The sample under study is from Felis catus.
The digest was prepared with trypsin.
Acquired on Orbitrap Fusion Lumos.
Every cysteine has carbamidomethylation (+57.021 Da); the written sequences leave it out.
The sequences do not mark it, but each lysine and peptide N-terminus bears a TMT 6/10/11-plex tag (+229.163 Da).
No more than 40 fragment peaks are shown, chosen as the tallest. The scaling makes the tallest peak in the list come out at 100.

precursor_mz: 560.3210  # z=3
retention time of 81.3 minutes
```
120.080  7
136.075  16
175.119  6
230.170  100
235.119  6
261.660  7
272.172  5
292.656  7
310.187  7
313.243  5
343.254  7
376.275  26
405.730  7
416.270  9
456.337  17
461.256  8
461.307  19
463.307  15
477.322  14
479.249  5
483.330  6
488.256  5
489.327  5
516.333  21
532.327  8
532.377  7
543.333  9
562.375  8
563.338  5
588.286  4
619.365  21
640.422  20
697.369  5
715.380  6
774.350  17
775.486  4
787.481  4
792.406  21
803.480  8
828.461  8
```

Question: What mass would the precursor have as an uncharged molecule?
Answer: Using (m/z − 1.00728) × 3, the mass is 1677.941 Da.

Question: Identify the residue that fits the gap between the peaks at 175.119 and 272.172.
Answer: A residue mass of 97.053, that of proline (P), matches the observed gap of 97.053.

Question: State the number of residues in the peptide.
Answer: Residue count: 12.

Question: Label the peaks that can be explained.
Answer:
136.075	Imm-Y
175.119	y1
230.170	whole tag
261.660	y4^2
272.172	y2
310.187	y5^2
343.254	b1
456.337	b2
619.365	y5
640.422	b4
775.486	a5
803.480	b5

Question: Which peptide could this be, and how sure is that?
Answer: ILPSYQEPHLPR - 0.99

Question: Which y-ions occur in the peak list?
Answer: y1, y2, y4 and y5.

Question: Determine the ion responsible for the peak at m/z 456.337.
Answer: m/z 456.337 corresponds to b2, i.e. the first 2 residues (IL), charge 1+.

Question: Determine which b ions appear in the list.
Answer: b1, b2, b4 and b5.

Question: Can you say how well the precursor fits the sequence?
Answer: From the calculated m/z, 560.3208, an error of +0.4 ppm follows.